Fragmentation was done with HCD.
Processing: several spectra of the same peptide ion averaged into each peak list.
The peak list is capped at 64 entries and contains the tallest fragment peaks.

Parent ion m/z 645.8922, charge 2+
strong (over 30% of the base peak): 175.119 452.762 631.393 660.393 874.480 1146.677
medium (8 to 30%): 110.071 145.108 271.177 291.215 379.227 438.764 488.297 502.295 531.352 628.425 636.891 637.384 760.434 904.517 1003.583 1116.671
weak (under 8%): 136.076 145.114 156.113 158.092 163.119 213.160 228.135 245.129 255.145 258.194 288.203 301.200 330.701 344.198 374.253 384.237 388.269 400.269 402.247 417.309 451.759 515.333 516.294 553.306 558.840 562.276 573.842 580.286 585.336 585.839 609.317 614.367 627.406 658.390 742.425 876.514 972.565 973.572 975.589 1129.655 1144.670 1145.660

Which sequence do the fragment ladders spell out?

Precursor m/z 645.8922 at 2+ works out to 1289.770 Da neutral mass.

y ladder as read from the C-terminus, with water plus a proton (19.018) as the base:
y1 175.119: +156.101 = R
y2 288.203: +113.084 = L/I
y 631.393: +343.190 = an open gap
y 760.434: +129.041 = E
y 874.480: +114.046 = N
MH+ exceeds the last y ion by 416.30, corresponding to K(+144.10) with the terminal +144.10

b ions, from the N-terminus, starting at a proton (1.007):
b1 417.309: +416.302 = K(+144.10) with the terminal +144.10
b2 531.352: +114.043 = N
b3 660.393: +129.041 = E
b5 904.517: +244.124 = a gap consistent with F + P, or L/I + M
b6 1003.583: +99.066 = V
b7 1116.671: +113.088 = L/I
From the final b ion to the full peptide (MH+, water subtracted): 156.10 = R

The steps fix [+144.1021]-K[+144.1021]NE(244.124 Da)VLR, where a mass stands for residues that they leave open. Read L as L or I.

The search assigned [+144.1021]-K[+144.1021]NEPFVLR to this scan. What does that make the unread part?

244.124 Da is PF, whose residues add up to 244.121.
The peptide's calculated mass is 1289.770 Da.

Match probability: 0.99
Fragment annotation: whole tag at 145.108 | y1-NH3 at 158.092 | y1 at 175.119 | int(VL) at 213.160 | int(PF) at 245.129 | y2-NH3 at 271.177 | y2 at 288.203 | int(PFV) at 344.198 | b4^2 at 379.227 | b1 at 417.309 | b5^2 at 452.762 | b6^2 at 502.295 | b2 at 531.352 | b7^2 at 558.840 | y5-NH3 at 614.367 | y5 at 631.393 | precursor-H2O^2 at 636.891 | precursor-NH3^2 at 637.384 | b3 at 660.393 | y6-H2O at 742.425 | y6 at 760.434 | y7 at 874.480 | a5 at 876.514 | b5 at 904.517 | a6 at 975.589 | b6 at 1003.583 | b7 at 1116.671